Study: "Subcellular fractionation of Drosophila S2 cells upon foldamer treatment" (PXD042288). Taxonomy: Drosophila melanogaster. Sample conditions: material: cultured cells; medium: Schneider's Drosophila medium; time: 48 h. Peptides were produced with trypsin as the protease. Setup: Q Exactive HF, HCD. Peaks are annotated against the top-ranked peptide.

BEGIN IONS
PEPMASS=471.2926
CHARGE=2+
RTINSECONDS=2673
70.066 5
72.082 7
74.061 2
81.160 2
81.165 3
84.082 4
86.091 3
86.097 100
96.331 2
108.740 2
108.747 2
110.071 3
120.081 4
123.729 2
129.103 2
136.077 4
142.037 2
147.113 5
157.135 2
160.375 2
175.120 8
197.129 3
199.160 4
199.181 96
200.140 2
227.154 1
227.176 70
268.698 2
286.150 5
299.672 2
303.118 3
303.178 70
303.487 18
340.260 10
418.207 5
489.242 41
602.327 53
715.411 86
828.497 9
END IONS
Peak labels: [(175.120, "y1 +R"), (303.178, "y2 +Q"), (418.207, "y3 +D"), (489.242, "y4 +A"), (602.327, "y5 +L"), (715.411, "y6 +L"), (828.497, "y7 +L"), (227.176, "b2 +LL"), (340.260, "b3 +L"), (286.150, "y2-NH3"), (199.181, "a2"), (86.097, "Imm-L/I")]
Top candidate: LLLLADQR
Reliability: 0.99
Mods: none | Chemical formula: C42H76N12O12 | Calculated mass: 940.5706 Da | Bond coverage: 7 of 7 | Stretches of unproven order: none